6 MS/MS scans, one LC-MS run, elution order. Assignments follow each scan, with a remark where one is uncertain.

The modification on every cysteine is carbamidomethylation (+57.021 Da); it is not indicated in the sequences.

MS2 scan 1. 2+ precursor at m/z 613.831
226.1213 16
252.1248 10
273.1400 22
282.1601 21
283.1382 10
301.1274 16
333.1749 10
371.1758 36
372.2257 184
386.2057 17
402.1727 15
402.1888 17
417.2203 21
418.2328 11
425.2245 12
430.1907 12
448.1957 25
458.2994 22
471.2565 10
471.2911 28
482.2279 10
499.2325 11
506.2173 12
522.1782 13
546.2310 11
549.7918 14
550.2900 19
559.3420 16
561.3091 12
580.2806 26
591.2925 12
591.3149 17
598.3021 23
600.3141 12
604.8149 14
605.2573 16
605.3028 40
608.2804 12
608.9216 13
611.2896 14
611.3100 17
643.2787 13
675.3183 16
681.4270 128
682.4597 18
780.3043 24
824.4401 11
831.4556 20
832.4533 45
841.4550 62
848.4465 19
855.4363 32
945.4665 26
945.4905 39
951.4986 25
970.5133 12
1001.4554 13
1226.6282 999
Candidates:
1. SGIQCPIVPQK, probability 99%
Formula: C53H91N15O16S
Observed mass: 1225.647 Da
Order taken from the database: S1-Q4, P9-K11
Fragment matches: {"internal-CPI": 371.18, "y3": 372.23, "b4": 386.21, "y4": 471.29, "internal-IQCP": 499.23, "b5": 546.23, "precursor-H2O(2+)": 604.81, "b6": 643.28, "y6": 681.43, "y7-NH3": 824.44, "y7": 841.46, "b8": 855.44}

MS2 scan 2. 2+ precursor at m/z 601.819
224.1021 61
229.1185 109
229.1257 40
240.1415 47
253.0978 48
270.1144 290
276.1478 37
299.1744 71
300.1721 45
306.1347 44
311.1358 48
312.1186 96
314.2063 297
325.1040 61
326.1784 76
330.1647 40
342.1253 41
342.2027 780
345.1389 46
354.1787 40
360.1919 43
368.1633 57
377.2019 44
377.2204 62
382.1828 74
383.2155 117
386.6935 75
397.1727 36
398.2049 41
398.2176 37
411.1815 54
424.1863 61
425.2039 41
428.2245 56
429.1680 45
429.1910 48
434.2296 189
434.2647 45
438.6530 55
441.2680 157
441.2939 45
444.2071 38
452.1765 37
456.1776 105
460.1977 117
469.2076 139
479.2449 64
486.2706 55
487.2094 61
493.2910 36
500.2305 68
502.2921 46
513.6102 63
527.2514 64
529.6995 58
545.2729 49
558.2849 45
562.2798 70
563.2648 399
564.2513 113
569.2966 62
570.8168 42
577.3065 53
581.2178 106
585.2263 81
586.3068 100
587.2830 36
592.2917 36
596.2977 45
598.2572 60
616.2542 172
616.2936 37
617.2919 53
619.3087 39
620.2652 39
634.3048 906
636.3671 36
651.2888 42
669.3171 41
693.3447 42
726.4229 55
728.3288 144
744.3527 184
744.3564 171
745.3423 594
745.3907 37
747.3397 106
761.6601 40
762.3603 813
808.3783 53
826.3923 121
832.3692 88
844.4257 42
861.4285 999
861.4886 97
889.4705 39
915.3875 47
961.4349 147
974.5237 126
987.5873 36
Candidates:
1. [Formyl]-SLLVQAEGTEK, probability 85%
2. S[Formyl]LLVQAEGTEK, probability 5%
Positional isomers that this scan does not fully resolve.
Formula: C51H87N13O20
Observed mass: 1201.623 Da
Order taken from the database: S1-L2, T9-K11
Fragment matches under the best match: {"b2": 229.12, "a3": 314.21, "b3": 342.20, "y3": 377.20, "y4": 434.23, "b4": 441.27, "y9-NH3(2+)": 479.24, "y5": 563.26, "y6-H2O": 616.29, "y6": 634.30, "y7-H2O": 744.35, "y7-NH3": 745.34, "y7": 762.36, "y8": 861.43, "y9": 974.52}

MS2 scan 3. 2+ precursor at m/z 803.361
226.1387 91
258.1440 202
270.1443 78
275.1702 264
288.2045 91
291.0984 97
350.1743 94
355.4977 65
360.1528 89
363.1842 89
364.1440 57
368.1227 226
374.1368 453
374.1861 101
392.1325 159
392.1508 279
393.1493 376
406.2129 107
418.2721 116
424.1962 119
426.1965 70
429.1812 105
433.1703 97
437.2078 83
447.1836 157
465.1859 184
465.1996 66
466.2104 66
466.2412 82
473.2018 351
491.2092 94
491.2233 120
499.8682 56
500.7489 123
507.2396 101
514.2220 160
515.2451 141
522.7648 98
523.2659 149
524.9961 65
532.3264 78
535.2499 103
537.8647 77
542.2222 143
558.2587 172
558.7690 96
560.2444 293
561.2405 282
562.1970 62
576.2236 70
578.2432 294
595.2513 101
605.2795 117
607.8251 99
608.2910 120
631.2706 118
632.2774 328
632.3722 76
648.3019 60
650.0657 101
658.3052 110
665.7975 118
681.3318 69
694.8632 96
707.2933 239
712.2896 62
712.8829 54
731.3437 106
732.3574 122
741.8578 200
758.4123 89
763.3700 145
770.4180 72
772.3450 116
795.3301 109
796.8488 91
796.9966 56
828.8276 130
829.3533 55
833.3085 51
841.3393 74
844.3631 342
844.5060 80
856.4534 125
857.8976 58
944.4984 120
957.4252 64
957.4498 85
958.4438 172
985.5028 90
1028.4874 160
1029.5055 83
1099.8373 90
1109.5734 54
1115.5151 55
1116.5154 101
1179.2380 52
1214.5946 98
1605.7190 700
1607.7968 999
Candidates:
1. [Formyl]-DFTVSALHGDMEQK, probability 90%
Formula: C68H104N18O25S
Observed mass: 1604.707 Da
Order taken from the database: D1-F2, G9-D10, M11-E12, Q13-K14
Fragment matches: {"y2-NH3": 258.14, "y2": 275.17, "b2": 291.10, "a3": 364.14, "b3-H2O": 374.14, "b3": 392.15, "b4-H2O": 473.20, "b4": 491.21, "y4": 535.25, "y10(2+)": 558.26, "b5-H2O": 560.24, "b5": 578.24, "b6-H2O": 631.27, "y5-H2O": 632.28, "y6": 707.29, "y7": 844.36, "y8": 957.45, "y9": 1028.49, "y10": 1115.52, "y11": 1214.59, "precursor": 1605.72}

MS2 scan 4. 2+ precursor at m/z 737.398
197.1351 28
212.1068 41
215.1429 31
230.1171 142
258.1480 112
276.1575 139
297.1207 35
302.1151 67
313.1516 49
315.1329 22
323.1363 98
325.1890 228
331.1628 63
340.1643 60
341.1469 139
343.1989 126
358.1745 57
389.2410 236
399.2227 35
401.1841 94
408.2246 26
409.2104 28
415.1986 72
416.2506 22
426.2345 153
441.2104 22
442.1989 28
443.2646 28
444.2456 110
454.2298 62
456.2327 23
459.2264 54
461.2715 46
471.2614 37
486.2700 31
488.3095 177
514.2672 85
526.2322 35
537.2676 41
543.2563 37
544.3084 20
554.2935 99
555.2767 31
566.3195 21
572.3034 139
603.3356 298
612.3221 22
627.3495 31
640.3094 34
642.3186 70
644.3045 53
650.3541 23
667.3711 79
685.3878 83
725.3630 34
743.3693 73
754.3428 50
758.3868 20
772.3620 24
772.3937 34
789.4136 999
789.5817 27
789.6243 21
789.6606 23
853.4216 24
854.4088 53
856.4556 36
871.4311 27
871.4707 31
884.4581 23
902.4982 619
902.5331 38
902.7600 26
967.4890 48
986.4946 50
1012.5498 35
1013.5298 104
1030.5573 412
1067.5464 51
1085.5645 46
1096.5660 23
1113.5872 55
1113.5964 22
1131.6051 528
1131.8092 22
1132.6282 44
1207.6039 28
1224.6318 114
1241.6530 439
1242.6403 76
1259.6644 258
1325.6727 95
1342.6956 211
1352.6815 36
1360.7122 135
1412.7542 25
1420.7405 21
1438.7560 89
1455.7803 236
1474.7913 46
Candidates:
1. LTQS[Formyl]KVWDVIEK, probability 60%
2. LTQSK[Formyl]VWDVIEK, probability 30%
Positional isomers that this scan does not fully resolve.
Observed mass: 1472.781 Da
Fragment matches under the best match: {"b2": 215.14, "y2-H2O": 258.15, "y2": 276.16, "internal-WD": 302.12, "b3-H2O": 325.19, "b3": 343.20, "y3": 389.24, "internal-VWD": 401.18, "y4": 488.31, "internal-WDVI": 514.27, "y5": 603.34, "b6-H2O": 667.37, "b6": 685.39, "y6-NH3": 772.39, "y6": 789.41, "b7": 871.47, "b8": 986.49, "b9-H2O": 1067.55, "b9": 1085.56, "y9-H2O": 1113.60, "y9": 1131.61, "y10-H2O": 1241.65, "y10-NH3": 1242.64, "y10": 1259.66, "y11-H2O": 1342.70, "y11": 1360.71}

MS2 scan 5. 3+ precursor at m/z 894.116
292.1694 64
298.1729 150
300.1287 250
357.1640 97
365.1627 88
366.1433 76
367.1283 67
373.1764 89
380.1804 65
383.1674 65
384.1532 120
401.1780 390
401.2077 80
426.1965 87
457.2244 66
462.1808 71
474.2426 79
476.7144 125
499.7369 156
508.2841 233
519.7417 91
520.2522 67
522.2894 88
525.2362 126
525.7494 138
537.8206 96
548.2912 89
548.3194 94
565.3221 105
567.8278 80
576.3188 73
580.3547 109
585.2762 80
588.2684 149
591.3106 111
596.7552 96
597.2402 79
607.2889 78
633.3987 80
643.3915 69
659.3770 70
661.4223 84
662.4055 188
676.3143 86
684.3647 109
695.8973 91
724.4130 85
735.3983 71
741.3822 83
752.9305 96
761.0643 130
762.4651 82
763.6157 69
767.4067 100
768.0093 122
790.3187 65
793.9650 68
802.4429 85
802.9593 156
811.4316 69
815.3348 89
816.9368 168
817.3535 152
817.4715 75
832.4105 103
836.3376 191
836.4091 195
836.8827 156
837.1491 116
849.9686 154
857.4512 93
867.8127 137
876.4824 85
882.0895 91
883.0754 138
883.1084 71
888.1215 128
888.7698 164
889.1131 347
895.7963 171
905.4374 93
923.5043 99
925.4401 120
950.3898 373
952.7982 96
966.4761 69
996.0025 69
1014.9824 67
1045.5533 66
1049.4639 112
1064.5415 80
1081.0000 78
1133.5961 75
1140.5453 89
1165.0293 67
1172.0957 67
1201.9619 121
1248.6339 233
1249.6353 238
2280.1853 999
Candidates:
1. GQNTPTVIHIPLFNVVNCGDKLED, probability 90%
Formula: C117H186N32O38S
Observed mass: 2679.326 Da
Order taken from the database: G1-N3, P5-I8, H9-V15, G19-D24
Fragment matches: {"b3": 300.13, "b4-H2O": 383.17, "b4-NH3": 384.15, "b4": 401.18, "b10-H2O(2+)": 522.29, "y9(2+)": 525.24, "internal-PTVIH": 548.32, "y6": 676.31, "b8": 811.43, "y7": 836.34, "precursor-H2O(3+)": 888.12, "y8": 950.39, "y9": 1049.46, "y20": 2280.19}

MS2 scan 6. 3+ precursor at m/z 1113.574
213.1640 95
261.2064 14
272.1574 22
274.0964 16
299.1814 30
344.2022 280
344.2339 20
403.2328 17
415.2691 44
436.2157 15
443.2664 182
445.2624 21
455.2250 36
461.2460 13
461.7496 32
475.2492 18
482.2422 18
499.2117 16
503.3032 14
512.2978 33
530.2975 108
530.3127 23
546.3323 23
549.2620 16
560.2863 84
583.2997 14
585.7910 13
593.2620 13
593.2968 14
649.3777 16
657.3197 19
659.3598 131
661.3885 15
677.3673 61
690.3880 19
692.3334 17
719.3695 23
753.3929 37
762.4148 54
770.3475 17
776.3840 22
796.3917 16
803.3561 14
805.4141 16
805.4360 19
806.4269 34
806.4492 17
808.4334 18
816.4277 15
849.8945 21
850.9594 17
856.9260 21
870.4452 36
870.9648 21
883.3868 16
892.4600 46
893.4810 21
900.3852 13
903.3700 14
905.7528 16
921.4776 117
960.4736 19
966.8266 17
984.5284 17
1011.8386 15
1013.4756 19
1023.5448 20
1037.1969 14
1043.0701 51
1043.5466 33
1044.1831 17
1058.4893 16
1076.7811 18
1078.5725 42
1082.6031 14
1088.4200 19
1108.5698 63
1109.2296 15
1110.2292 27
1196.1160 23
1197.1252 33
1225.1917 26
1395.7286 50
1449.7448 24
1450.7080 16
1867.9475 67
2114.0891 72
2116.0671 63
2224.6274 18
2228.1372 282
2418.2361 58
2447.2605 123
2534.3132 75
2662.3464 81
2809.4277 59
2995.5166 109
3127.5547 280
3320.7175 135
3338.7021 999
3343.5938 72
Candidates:
1. VVMLSFQSGYIFVQTDKPIYTPGSN[Deamidated]VQYR, probability 40%
2. VVMLSFQSGYIFVQTDKPIYTPGSNVQ[Deamidated]YR, probability 30%
3. something else, probability 30%
Positional isomers that this scan does not fully resolve.
Observed mass: 3337.700 Da
Fragment matches under the best match: {"internal-VML": 344.20, "b4": 443.27, "b5-H2O": 512.30, "b5": 530.30, "y10(2+)": 593.30, "a6": 649.38, "b6-H2O": 659.36, "b6": 677.37, "y13-H2O(2+)": 753.39, "y13(2+)": 762.41, "b7": 805.44, "y15(2+)": 870.45, "b8": 892.46, "y12": 1395.73, "y16": 1867.95, "y18": 2114.09, "b21": 2418.24, "y21": 2447.26, "y22": 2534.31, "y23": 2662.35, "y24": 2809.43, "precursor": 3338.70}

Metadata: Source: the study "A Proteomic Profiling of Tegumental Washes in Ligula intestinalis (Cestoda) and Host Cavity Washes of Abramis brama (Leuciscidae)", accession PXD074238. Experimental condition: extract: PBS wash with protease inhibitors. Enzyme used for proteolysis: trypsin. The mass spectrometer used for acquisition was timsTOF Pro.